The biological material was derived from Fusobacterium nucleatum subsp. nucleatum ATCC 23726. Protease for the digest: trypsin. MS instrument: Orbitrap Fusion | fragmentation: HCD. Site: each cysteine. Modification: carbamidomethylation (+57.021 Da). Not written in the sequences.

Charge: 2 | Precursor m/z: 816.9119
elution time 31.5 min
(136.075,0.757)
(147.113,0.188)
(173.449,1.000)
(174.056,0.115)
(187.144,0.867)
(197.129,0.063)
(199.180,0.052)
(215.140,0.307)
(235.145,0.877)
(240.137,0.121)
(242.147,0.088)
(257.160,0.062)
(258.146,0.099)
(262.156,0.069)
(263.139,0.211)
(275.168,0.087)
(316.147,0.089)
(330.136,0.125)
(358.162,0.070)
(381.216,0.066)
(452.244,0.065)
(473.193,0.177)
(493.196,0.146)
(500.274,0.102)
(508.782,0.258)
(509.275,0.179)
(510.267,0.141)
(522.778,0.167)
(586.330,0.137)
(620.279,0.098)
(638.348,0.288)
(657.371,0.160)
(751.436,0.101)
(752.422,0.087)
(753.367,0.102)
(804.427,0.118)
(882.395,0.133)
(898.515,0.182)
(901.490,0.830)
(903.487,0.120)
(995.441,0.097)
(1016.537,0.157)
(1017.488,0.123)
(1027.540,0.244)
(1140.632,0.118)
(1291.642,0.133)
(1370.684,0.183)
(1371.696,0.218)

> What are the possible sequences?
YVDDIEFIKESFK
Estimated probability: 0.99
Alternatives: nothing close

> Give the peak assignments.
147.113 -> y1 | 381.216 -> y3 | 638.348 -> y5 | 751.436 -> y6 | 898.515 -> y7 | 1027.540 -> y8 | 1140.632 -> y9 | 1370.684 -> y11 | 263.139 -> b2 | 493.196 -> b4 | 882.395 -> b7 | 235.145 -> a2 | 358.162 -> int. DIE | 136.075 -> imm Y | 1371.696 -> y11 isotope

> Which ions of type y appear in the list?
y1, y3, y5, y6, y7, y8, y9 and y11.

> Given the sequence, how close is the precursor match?
We calculate m/z 816.9114, so the error is +0.6 ppm.